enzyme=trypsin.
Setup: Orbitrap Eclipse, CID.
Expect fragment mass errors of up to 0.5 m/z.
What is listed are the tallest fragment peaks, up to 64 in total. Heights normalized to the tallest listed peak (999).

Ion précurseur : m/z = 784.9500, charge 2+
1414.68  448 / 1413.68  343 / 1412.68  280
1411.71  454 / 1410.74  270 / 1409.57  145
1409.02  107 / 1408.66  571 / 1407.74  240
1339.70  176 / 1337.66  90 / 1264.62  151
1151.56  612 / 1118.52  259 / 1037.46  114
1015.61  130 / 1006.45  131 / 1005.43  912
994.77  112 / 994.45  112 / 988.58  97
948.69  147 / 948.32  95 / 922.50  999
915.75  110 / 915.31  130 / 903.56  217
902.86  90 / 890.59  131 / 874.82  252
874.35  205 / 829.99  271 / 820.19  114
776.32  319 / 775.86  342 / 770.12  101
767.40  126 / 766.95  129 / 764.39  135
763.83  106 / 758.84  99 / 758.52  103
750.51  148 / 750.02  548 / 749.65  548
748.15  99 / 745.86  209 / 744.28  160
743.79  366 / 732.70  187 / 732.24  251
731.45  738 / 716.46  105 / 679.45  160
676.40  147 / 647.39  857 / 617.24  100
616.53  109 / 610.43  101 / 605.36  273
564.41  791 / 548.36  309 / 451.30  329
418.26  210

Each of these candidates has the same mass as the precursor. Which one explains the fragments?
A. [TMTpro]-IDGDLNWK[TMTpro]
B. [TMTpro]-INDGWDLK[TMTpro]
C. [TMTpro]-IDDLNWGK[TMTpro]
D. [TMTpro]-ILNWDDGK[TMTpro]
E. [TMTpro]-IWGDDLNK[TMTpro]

B

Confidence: 0.99
Annotation: 922.50 (y5), 1005.43 (b6), 647.39 (b3), 564.41 (y2), 1151.56 (y7), 775.86 (p-H2O++), 451.30 (y1), 1118.52 (b7), 418.26 (b1), 679.45 (y3), 676.40 (a4), 890.59 (b5), 1006.45 (b6 isotope), 1037.46 (y6)